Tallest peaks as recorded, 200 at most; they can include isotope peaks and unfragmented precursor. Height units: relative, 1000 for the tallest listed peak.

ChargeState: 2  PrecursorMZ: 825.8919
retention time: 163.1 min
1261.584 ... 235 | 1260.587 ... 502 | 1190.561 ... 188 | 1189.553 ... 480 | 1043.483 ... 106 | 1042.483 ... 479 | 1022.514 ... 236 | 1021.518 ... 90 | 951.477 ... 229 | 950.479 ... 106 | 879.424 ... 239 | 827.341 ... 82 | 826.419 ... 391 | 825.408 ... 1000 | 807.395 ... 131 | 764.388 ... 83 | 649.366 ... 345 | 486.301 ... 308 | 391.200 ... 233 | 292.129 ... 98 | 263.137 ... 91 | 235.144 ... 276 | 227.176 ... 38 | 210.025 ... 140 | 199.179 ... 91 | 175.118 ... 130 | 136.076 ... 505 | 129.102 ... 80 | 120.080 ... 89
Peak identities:
| m/z | ion |
|---|---|
| 175.12 | y1 |
| 486.30 | y4 |
| 649.37 | y5 |
| 764.39 | y6 |
| 879.42 | y7 |
| 1042.48 | y8 |
| 1189.55 | y9 |
| 1260.59 | y10 |
| 263.14 | b2 |
| 391.20 | b3 |
| 235.14 | a2 |
| 292.13 | internal-YQ |
| 120.08 | immonium F |
| 136.08 | immonium Y |
| 1043.48 | y8 M+1 |
| 1190.56 | y9 M+1 |
| 1261.58 | y10 M+1 |
Candidate sequences:
1) VYQAFYDDYPTLR | 0.99
Share of listed intensity explained: 63%
Bonds covered: 9 of 12
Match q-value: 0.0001
Protein match: Adenosylmethionine-8-amino-7-oxononanoate aminotransferase (bioA, Q88D44)
Location: 302-314
Species: Pseudomonas putida
Order taken from the database: V1-Y2, P10-L12

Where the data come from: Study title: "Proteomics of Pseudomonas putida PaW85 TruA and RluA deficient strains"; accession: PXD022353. Organism of origin: Pseudomonas putida KT2440. Conditions of this sample: strain: PaW85 (KT2440 isogenic); material: whole cells; genotype: truA deletion; medium: M9 glucose + casamino acids; time: mid-log phase. Digested with trypsin. Instrument = LTQ Orbitrap XL.